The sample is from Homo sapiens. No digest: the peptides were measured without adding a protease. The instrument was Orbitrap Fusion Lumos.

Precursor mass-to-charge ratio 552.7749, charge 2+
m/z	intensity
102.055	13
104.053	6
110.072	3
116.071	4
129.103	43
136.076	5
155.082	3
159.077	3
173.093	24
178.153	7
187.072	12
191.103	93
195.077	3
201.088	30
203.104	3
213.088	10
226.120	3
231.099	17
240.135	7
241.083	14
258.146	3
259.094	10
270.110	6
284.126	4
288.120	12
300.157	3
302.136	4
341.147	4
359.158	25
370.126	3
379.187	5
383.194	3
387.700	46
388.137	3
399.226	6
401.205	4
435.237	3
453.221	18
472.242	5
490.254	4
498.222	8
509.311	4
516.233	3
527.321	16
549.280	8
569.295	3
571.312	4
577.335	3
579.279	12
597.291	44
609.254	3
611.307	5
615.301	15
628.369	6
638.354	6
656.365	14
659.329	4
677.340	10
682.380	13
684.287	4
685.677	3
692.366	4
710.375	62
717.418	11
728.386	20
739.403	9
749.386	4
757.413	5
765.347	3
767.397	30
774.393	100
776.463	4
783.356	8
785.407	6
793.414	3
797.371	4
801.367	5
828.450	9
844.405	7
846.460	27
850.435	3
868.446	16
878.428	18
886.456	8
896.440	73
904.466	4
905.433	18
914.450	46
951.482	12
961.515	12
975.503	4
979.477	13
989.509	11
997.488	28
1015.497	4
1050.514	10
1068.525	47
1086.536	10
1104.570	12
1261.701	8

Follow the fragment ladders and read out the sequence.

The precursor ion (m/z 552.7749, charge 2+) has a neutral mass of 1103.535 Da.

y fragments, read from the C-terminus, starting with one water and one proton (19.018):
y2 191.103: +172.085 = a gap that fits A + T (order open)
y(n) 490.254: +299.151 = a gap that fits L/I + W (order open)
y(n) 717.418: +227.164 = a gap that fits K + V (order open)
y(n) 846.460: +129.042 = E
y(n) 975.503: +129.043 = E
Step from the last y ion to MH+: 129.04 = E

The b series is read from the N-terminus and starts from a proton (1.007):
b2 259.094: +258.087 = a mass that would fit E + E
b3 388.137: +129.043 = E
b4 516.233: +128.096 = K
b5 615.301: +99.068 = V
b6 728.386: +113.085 = L/I
b7 785.407: +57.021 = G
b8 914.450: +129.043 = E
b9 1015.497: +101.047 = T
From the final b ion to the whole peptide (MH+ minus water): 71.03 = A

Match: EEEKVLGETA, calculated mass 1103.535 Da. Note that the steps do not separate L from I.

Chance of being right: 0.99
Interpreted peaks: 102.055 [a1+], 159.077 [int(GE-CO)], 173.093 [y2-H2O+], 187.072 [int(GE)], 191.103 [y2+], 231.099 [a2+], 240.135 [int(EK-H2O)], 241.083 [b2-H2O+], 258.146 [int(EK)], 259.094 [b2+], 270.110 [int(GET-H2O)], 288.120 [int(GET)], 300.157 [int(LGE)], 302.136 [y3-H2O+], 359.158 [y4-H2O+], 370.126 [b3-H2O+], 388.137 [b3+], 399.226 [int(VLGE)], 401.205 [int(LGET)], 472.242 [y5-H2O+], 490.254 [y5+], 498.222 [b4-H2O+], 516.233 [b4+], 571.312 [y6-H2O+], 597.291 [b5-H2O+], 615.301 [b5+], 710.375 [b6-H2O+], 717.418 [y7+], 728.386 [b6+], 757.413 [a7+], 767.397 [b7-H2O+], 785.407 [b7+], 828.450 [y8-H2O+], 846.460 [y8+], 886.456 [a8+], 896.440 [b8-H2O+], 914.450 [b8+], 975.503 [y9+], 997.488 [b9-H2O+], 1015.497 [b9+]
Another precursor seems to contribute: AEMPQNYRP [z=2] - 116.071 [y1+], 201.088 [b2+], 435.237 [y3+], 549.280 [y4+], 677.340 [y5+], 774.393 [y6+], 905.433 [y7+]